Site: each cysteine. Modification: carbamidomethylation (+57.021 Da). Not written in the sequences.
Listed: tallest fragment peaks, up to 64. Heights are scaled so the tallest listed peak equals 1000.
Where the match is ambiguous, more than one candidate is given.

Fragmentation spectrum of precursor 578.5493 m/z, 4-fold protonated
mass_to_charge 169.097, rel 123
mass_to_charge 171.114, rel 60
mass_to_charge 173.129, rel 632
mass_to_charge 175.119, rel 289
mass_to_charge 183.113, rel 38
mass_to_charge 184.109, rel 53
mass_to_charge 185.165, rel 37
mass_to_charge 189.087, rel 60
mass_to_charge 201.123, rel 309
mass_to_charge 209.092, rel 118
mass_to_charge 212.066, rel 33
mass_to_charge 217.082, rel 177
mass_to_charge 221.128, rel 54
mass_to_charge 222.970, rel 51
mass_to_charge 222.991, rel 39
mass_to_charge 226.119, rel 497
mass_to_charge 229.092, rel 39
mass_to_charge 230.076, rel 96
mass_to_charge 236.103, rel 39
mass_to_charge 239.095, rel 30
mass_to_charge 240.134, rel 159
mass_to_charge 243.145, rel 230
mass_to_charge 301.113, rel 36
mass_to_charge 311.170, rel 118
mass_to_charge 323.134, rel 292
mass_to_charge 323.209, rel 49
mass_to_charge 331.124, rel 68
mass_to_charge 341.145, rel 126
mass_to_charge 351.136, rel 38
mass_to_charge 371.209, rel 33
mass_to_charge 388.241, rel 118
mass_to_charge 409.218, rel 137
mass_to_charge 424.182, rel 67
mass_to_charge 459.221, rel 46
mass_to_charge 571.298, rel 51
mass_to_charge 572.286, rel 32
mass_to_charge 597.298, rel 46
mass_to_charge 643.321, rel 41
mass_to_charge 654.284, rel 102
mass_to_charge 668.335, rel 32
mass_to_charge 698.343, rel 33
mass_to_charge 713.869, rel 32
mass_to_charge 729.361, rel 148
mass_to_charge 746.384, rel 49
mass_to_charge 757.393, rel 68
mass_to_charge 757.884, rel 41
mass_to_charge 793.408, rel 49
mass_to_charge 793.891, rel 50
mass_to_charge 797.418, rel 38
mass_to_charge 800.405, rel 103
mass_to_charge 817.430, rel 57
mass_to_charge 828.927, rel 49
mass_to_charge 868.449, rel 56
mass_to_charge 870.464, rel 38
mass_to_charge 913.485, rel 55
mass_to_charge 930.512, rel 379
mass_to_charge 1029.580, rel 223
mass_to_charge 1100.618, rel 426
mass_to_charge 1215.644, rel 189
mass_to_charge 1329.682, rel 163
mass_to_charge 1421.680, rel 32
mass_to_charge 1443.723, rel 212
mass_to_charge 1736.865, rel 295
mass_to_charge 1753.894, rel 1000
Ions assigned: 169.10 is internal PA; 171.11 is internal AV; 173.13 is a2; 175.12 is y1; 183.11 is b2-H2O; 189.09 is internal TD-CO; 201.12 is b2; 217.08 is internal TD; 229.09 is internal NN; 230.08 is internal DN; 240.13 is internal PAA; 243.15 is internal NK; 301.11 is internal NDA; 311.17 is internal PAAA; 331.12 is internal TDN; 388.24 is y3; 409.22 is y8(2+); 459.22 is internal TDNK; 571.30 is y5-NH3; 729.36 is y7-NH3; 746.38 is y7; 757.88 is y15(2+); 793.41 is y16(2+); 797.42 is b8; 800.41 is y8-NH3; 817.43 is y8; 828.93 is y17(2+); 868.45 is b9; 913.49 is y9-NH3; 930.51 is y9; 1029.58 is y10; 1100.62 is y11; 1215.64 is y12; 1329.68 is y13; 1443.72 is y14; 1736.87 is y18-NH3; 1753.89 is y18
Ranking:
- VTDNKPAAANNDAVLASAAEGRR (99%)
Modified residues: none | Molecular formula: C94H159N33O35 | Monoisotopic mass: 2310.1676 Da | Explained intensity: 75% | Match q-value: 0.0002 | Taxon: Verticillium dahliae | Residues the ladder does not order: V1-T2, D3-K5, S17-E20, G21-R22

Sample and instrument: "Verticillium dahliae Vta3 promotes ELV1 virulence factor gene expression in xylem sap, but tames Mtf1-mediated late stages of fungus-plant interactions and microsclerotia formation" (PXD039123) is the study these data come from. Sampled organism(s): Verticillium dahliae JR2. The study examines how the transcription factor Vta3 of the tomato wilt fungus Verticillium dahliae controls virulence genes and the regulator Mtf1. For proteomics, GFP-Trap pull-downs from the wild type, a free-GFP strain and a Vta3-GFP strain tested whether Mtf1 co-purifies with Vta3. The proteins had been digested by trypsin. The mass spectrometer used for acquisition was Q Exactive HF. These are deconvoluted peaks, so an ion of higher charge, the precursor included, can appear at its 1+ m/z.